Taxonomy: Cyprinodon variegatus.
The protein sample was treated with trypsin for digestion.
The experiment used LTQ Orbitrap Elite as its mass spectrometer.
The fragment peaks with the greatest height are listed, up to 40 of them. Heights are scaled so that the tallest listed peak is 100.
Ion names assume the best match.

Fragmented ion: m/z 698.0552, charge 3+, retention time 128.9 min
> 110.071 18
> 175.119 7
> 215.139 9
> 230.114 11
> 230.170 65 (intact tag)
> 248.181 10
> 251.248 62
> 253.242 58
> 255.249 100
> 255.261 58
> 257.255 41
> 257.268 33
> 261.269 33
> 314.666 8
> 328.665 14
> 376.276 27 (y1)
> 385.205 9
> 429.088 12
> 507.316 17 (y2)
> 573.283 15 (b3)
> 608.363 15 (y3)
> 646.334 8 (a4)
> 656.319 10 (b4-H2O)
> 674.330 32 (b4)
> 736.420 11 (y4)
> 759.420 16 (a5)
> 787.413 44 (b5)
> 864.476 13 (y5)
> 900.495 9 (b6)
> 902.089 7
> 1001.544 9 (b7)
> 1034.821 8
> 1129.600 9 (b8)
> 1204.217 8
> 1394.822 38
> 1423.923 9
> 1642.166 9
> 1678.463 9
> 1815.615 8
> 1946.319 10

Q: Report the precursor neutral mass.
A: 2091.144 Da, which is the difference m/z − 1.00728 multiplied by 3.

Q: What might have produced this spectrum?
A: [TMT6plex]-DNNTLLTQVQQTMK[TMT6plex]
Conf.: 99%
Not ruled out: nothing close

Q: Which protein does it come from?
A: Dynactin 2 (p50) (A0A3Q2DYF6), residues 338 to 351 (other genes whose proteins hold it: 1).

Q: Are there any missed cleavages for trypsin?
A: None were missed.

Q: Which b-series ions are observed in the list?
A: b3, b4, b5, b6, b7 and b8.

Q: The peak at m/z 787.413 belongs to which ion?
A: The peak at m/z 787.413 belongs to b5, i.e. the first 5 residues (DNNTL), charge 1+.